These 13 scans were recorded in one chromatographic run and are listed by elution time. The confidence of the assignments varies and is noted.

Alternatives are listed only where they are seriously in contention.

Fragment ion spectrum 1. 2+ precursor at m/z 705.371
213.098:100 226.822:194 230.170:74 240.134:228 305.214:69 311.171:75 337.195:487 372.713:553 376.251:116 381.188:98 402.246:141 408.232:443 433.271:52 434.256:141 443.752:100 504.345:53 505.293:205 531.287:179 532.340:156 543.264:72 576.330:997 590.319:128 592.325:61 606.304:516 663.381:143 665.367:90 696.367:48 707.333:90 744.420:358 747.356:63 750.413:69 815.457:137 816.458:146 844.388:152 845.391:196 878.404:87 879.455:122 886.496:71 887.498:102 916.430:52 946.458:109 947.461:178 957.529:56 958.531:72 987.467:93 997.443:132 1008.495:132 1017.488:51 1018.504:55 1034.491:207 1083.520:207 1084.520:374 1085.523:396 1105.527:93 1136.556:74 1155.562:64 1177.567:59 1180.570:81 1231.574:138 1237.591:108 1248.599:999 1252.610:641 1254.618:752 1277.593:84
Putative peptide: [+304.2071]-AGVMSEEQVR [highly likely]
Mods: a TMTpro tag on the N-terminus; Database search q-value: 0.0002; Protein's organism: Bdellovibrio bacteriovorus
What each peak is: tag ion (305.21); b1+ (376.25); y3+ (402.25); b2+ (433.27); a3+ (504.35); y4+ (531.29); b3+ (532.34); b4+ (663.38); parent-H2O++ (696.37); y6+ (747.36); b5+ (750.41); y7+ (878.40); b6+ (879.46); b7+ (1008.50); y9+ (1034.49); b8+ (1136.56)

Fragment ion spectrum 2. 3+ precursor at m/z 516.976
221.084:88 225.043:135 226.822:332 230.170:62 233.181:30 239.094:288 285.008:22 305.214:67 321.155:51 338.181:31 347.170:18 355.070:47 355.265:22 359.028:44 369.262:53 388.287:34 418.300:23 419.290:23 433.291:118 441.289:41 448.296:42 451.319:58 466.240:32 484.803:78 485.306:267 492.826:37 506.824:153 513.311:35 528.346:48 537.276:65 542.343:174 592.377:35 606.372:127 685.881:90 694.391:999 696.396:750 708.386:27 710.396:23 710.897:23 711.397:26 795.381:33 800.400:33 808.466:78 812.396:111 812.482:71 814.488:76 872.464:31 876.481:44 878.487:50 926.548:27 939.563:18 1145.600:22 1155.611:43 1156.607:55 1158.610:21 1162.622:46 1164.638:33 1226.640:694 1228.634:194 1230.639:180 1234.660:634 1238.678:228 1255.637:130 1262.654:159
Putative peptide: [+304.2071]-K[+304.2071]QFAQYR [highly likely]
Mods: a TMTpro tag on the N-terminus and a TMTpro tag on K1; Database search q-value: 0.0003; Protein's organism: Bdellovibrio bacteriovorus
What each peak is: tag ion (305.21); y2-NH3+ (321.16); y2+ (338.18); b1++ (369.26); b2++ (433.29); y3+ (466.24); b3++ (506.82); y4+ (537.28); b4++ (542.34); b5++ (606.37); y6-NH3+ (795.38); y6+ (812.40)

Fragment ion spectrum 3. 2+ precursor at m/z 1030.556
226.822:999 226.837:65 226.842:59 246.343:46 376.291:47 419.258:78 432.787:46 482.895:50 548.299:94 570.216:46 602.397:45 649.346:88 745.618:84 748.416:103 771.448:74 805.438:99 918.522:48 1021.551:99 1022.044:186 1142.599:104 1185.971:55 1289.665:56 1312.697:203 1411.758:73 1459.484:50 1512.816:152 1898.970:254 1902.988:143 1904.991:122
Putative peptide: [+304.2071]-NETVGIQNEQVQQIR [almost certain]
Mods: a TMTpro tag on the N-terminus; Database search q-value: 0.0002; Protein's organism: Bdellovibrio bacteriovorus
What each peak is: b1+ (419.26); b2+ (548.30); b3+ (649.35); b4+ (748.42); y6+ (771.45); b5+ (805.44); b6+ (918.52); parent-H2O++ (1021.55); parent-NH3++ (1022.04); y9+ (1142.60); b9+ (1289.67); y11+ (1312.70); y12+ (1411.76); y13+ (1512.82)

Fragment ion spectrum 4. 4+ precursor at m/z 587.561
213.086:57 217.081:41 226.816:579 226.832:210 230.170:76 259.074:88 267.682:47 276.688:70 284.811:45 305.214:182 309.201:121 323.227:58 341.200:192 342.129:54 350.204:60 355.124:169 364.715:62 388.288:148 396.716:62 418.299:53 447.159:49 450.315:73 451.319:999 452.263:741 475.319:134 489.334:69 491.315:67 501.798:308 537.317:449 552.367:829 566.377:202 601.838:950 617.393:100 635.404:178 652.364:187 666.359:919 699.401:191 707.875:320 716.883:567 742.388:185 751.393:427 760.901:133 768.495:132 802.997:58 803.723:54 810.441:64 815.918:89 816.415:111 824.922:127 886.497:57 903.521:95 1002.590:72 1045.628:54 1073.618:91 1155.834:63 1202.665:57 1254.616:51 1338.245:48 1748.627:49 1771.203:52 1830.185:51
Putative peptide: [+304.2071]-IRDVDVAEETSEM[+15.9949]TK[+304.2071] [almost certain]
Mods: a TMTpro tag on the N-terminus, oxidation on M13 and a TMTpro tag on K15; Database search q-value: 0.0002; Protein's organism: Bdellovibrio bacteriovorus
What each peak is: internal-SE (217.08); y2-H2O++ (267.68); y2++ (276.69); tag ion (305.21); y3-H2O++ (341.20); y3++ (350.20); b1+ (418.30); y1+ (451.32); b5++ (452.26); b6++ (501.80); b7++ (537.32); y2+ (552.37); b8++ (601.84); y3-CH4SO+ (635.40); b9++ (666.36); y3+ (699.40); b10-H2O++ (707.88); b10++ (716.88); b11-H2O++ (751.39); y4-H2O+ (810.44); b12-H2O++ (815.92); b12-H2O++ iso1 (816.42); b12++ (824.92); b5-NH3+ (886.50); b5+ (903.52); b6+ (1002.59); a7+ (1045.63); b7+ (1073.62); b8+ (1202.67)

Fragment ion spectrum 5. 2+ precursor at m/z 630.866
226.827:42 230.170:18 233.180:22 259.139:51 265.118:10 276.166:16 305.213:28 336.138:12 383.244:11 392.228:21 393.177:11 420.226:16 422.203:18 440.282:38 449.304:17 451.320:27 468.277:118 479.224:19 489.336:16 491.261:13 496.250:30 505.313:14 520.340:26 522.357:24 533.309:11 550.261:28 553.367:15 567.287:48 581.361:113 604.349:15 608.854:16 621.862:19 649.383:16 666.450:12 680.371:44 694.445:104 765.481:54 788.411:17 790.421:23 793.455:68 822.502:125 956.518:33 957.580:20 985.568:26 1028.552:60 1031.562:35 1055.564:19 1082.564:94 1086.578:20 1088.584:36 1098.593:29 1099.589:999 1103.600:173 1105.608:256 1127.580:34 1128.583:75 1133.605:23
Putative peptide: [+304.2071]-YLIAGYTR [almost certain]
Mods: a TMTpro tag on the N-terminus; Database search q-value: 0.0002; Protein's organism: Bdellovibrio bacteriovorus
What each peak is: y2-NH3+ (259.14); y2+ (276.17); tag ion (305.21); internal-AGYT (393.18); y3-NH3+ (422.20); a1+ (440.28); b1+ (468.28); y4-NH3+ (479.22); y4+ (496.25); y5-NH3+ (550.26); a2+ (553.37); y5+ (567.29); b2+ (581.36); parent-H2O++ (621.86); a3+ (666.45); y6+ (680.37); b3+ (694.45); b4+ (765.48); y7+ (793.46); b5+ (822.50); b6+ (985.57)

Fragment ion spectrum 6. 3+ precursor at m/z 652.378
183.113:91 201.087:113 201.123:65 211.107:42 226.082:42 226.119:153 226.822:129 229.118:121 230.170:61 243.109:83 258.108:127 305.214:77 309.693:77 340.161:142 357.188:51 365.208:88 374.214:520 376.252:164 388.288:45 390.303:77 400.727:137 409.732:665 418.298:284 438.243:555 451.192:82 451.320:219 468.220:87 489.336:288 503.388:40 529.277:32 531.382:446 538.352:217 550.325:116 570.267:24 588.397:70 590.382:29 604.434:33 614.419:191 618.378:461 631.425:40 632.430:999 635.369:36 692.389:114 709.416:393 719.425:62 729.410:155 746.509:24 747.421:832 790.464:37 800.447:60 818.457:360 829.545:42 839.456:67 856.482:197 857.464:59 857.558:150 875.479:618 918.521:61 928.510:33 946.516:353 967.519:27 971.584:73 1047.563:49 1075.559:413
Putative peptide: [+304.2071]-LITPQNQFGNSK[+304.2071] [almost certain]
Mods: a TMTpro tag on the N-terminus and a TMTpro tag on K12; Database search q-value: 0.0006; Protein's organism: Bdellovibrio bacteriovorus
What each peak is: tag ion (305.21); internal-PQN (340.16); a1+ (390.30); b1+ (418.30); y1+ (451.32); internal-PQNQ (468.22); a2+ (503.39); b2+ (531.38); y2+ (538.35); a3+ (604.43); b3-H2O+ (614.42); b3+ (632.43); y3-NH3+ (635.37); y4-NH3+ (692.39); y4+ (709.42); y5-NH3+ (839.46); y5+ (856.48); y6-NH3+ (967.52); b6+ (971.58)

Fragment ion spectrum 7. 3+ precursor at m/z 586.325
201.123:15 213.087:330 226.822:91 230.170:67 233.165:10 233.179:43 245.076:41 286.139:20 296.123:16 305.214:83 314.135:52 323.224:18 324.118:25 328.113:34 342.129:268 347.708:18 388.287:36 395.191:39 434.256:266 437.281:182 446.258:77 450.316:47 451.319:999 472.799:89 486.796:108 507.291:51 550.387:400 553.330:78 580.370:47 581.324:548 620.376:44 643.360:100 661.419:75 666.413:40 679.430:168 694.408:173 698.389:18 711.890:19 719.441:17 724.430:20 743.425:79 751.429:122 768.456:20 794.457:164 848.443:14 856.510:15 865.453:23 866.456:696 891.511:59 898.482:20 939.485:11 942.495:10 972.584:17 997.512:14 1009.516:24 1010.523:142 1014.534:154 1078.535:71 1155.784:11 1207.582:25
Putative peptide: [+304.2071]-EFIGDPDEVK[+304.2071] [almost certain]
Mods: a TMTpro tag on the N-terminus and a TMTpro tag on K10; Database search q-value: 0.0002; Protein's organism: Bdellovibrio bacteriovorus
What each peak is: internal-DP (213.09); internal-DE (245.08); internal-IGD (286.14); tag ion (305.21); internal-PDE-H2O (324.12); internal-DPD (328.11); internal-PDE (342.13); b1+ (434.26); y5++ (446.26); y1+ (451.32); y2+ (550.39); a2+ (553.33); b2+ (581.32); y3-H2O+ (661.42); a3+ (666.41); y3+ (679.43); b3+ (694.41); b4+ (751.43); y4+ (794.46); b5-H2O+ (848.44); b5+ (866.46); y5+ (891.51); b7+ (1078.54); b8+ (1207.58)

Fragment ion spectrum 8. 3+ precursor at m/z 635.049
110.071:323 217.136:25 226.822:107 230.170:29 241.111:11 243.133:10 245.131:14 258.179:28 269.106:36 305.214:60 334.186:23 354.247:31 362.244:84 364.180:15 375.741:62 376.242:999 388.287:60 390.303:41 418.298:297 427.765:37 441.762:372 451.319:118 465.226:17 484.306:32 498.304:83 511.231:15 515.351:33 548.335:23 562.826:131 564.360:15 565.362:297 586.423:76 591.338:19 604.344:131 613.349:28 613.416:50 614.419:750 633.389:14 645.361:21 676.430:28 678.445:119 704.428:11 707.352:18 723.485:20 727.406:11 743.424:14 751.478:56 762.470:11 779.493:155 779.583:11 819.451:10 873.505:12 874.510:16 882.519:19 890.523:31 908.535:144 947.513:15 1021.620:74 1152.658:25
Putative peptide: [+304.2071]-IPVHMIETINK[+304.2071] [almost certain]
Mods: a TMTpro tag on the N-terminus and a TMTpro tag on K11; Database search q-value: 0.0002; Protein's organism: Bdellovibrio bacteriovorus
What each peak is: imm(H) (110.07); internal-MI-CO (217.14); internal-HM-CO (241.11); internal-IE (243.13); internal-MI (245.13); internal-HM (269.11); tag ion (305.21); internal-PVH (334.19); b4++ (376.24); a1+ (390.30); b1+ (418.30); b5++ (441.76); y1+ (451.32); internal-PVHM (465.23); b6++ (498.30); internal-HMIE (511.23); b2+ (515.35); y2-NH3+ (548.34); b7++ (562.83); y2+ (565.36); a3+ (586.42); b8-H2O++ (604.34); b8++ (613.35); b3+ (614.42); y8++ (645.36); y3+ (678.45); internal-PVHMIE (707.35); a4+ (723.49); y10++ (743.42); b4+ (751.48); y4-NH3+ (762.47); y4+ (779.49); b5+ (882.52); y5-H2O+ (890.52); y5+ (908.54); y6+ (1021.62); y7+ (1152.66)

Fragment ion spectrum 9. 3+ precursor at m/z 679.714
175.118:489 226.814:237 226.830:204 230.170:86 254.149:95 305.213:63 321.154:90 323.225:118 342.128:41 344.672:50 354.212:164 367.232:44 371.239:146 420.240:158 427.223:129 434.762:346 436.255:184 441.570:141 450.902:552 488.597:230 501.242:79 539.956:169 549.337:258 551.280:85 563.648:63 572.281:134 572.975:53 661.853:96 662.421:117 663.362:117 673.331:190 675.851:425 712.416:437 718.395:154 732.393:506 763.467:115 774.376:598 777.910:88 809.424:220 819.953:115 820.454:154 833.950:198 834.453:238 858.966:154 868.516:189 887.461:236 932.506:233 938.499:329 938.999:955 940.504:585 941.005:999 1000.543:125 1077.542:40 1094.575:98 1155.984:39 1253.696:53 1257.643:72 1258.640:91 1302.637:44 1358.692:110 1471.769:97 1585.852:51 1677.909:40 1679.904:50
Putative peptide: [+304.2071]-MILTYQDRPMLPVR [almost certain]
Mods: a TMTpro tag on the N-terminus; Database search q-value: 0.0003; Protein's organism: Bdellovibrio bacteriovorus
What each peak is: y1+ (175.12); tag ion (305.21); y3-NH3+ (354.21); y3+ (371.24); y7++ (434.76); b1+ (436.26); b2+ (549.34); b3+ (662.42); b8++ (663.36); y6+ (712.42); b4+ (763.47); b11++ (833.95); b11++ iso1 (834.45); y7+ (868.52); y9-NH3+ (1094.58); y10-NH3+ (1257.64); y10-NH3+ iso1 (1258.64); y11-NH3+ (1358.69); y12-NH3+ (1471.77)

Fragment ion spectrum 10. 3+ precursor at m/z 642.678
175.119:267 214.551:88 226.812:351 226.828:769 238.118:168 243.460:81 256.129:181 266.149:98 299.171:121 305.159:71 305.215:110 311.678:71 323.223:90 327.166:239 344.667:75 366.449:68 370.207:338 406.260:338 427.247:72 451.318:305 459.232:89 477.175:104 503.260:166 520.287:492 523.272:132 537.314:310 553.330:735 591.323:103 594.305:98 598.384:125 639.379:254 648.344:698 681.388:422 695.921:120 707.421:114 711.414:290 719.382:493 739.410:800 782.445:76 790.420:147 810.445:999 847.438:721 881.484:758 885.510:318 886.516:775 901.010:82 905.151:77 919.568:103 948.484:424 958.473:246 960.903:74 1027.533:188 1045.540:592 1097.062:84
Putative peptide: [+304.2071]-TFWAAPTGAAGAPTFR [almost certain]
Mods: a TMTpro tag on the N-terminus; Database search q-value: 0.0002; Protein's organism: Bdellovibrio bacteriovorus
What each peak is: y1+ (175.12); internal-PTG-H2O (238.12); internal-PTG (256.13); y2-NH3+ (305.16); tag ion (305.22); internal-APTG (327.17); b1+ (406.26); y4-NH3+ (503.26); y4+ (520.29); y11++ (523.27); b2+ (553.33); y5+ (591.32); y13++ (594.31); y6+ (648.34); a3+ (711.41); y7+ (719.38); b3+ (739.41); a4+ (782.45); y8+ (790.42); b4+ (810.45); y9+ (847.44); b5+ (881.48); y10+ (948.48); y11-H2O+ (1027.53); y11+ (1045.54)

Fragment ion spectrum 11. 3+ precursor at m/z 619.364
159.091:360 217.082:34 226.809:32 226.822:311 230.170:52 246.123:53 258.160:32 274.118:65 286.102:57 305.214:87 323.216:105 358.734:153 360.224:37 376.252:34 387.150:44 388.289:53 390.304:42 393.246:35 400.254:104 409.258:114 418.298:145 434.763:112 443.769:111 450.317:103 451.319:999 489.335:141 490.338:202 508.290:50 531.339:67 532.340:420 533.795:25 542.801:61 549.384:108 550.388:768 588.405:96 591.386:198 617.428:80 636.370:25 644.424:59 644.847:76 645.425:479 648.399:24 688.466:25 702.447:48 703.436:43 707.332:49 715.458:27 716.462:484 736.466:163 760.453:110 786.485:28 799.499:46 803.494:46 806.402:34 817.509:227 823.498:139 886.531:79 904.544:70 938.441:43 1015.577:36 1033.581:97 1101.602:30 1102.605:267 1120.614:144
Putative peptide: [+304.2071]-LNLATSESWVK[+304.2071] [about even]; else [+304.2071]-LNIATSESWVK[+304.2071] [about even]
These differ only by I and L, which have the same mass.
What each peak is (top candidate): imm(W) (159.09); internal-SE (217.08); internal-SW-CO (246.12); internal-SW (274.12); tag ion (305.21); y3-NH3++ (360.22); a1+ (390.30); b1+ (418.30); y1+ (451.32); b2+ (532.34); y2+ (550.39); a3+ (617.43); b3+ (645.43); a4+ (688.47); b4+ (716.46); y3+ (736.47); b5-H2O+ (799.50); b5+ (817.51); y4+ (823.50); b6-H2O+ (886.53); b6+ (904.54); b7-H2O+ (1015.58); b7+ (1033.58); b8-H2O+ (1102.61); b8+ (1120.61)
Likely also present: [+304.2071]-LGLNTLMVTTNTDR, charge 3, m/z 618.34; its peaks: b3+ (588.41); b4+ (702.45); y6+ (707.33); b5+ (803.49); y7+ (806.40)

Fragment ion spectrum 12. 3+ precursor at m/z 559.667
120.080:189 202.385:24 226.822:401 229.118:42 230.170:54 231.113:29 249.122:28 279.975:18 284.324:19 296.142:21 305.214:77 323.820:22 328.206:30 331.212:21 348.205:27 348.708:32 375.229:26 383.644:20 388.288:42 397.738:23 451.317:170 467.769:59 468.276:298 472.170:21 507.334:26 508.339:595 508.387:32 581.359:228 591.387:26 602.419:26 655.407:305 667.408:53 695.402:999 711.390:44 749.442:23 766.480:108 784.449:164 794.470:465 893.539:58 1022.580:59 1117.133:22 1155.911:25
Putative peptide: [+304.2071]-YLNVVEFGK[+304.2071] [almost certain]
Mods: a TMTpro tag on the N-terminus and a TMTpro tag on K9; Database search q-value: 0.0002; Protein's organism: Bdellovibrio bacteriovorus
What each peak is: imm(F) (120.08); internal-VE (229.12); tag ion (305.21); y3++ (328.21); y1+ (451.32); b1+ (468.28); y2+ (508.34); b2+ (581.36); y3+ (655.41); a3+ (667.41); b3+ (695.40); a4+ (766.48); y4+ (784.45); b4+ (794.47); b5+ (893.54); b6+ (1022.58)

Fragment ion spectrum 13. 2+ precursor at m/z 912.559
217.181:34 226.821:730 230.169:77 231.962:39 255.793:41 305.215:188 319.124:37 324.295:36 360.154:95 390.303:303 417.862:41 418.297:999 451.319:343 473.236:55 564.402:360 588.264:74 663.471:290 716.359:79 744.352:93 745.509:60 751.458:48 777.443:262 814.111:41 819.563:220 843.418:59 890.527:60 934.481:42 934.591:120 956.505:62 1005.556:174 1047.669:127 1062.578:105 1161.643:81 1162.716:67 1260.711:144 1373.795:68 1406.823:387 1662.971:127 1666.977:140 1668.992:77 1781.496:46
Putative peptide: [+304.2071]-LPFDIDGVVIK[+304.2071] [almost certain]
Mods: a TMTpro tag on the N-terminus and a TMTpro tag on K11; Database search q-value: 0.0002; Protein's organism: Bdellovibrio bacteriovorus
What each peak is: tag ion (305.22); internal-PFD (360.15); a1+ (390.30); b1+ (418.30); y1+ (451.32); internal-PFDI (473.24); y2+ (564.40); internal-PFDID (588.26); y3+ (663.47); y4-NH3+ (745.51); b4+ (777.44); y5+ (819.56); b5+ (890.53); y6+ (934.59); b6+ (1005.56); y7+ (1047.67); b7+ (1062.58); b8+ (1161.64); b9+ (1260.71); b10+ (1373.80); y10+ (1406.82)

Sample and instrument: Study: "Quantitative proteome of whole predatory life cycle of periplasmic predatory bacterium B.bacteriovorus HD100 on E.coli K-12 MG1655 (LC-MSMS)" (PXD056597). Taxon: Bdellovibrio bacteriovorus HD100. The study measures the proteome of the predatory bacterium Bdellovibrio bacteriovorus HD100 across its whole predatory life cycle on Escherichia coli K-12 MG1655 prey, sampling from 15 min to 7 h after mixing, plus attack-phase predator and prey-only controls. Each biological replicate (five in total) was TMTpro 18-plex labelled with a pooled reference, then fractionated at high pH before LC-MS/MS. Conditions of this sample: strain: HD100 and K-12 MG1655; material: cell pellet; genotype: wild type; medium: Ca/HEPES buffer. Digestion was done with trypsin. Measured on Orbitrap Fusion Lumos.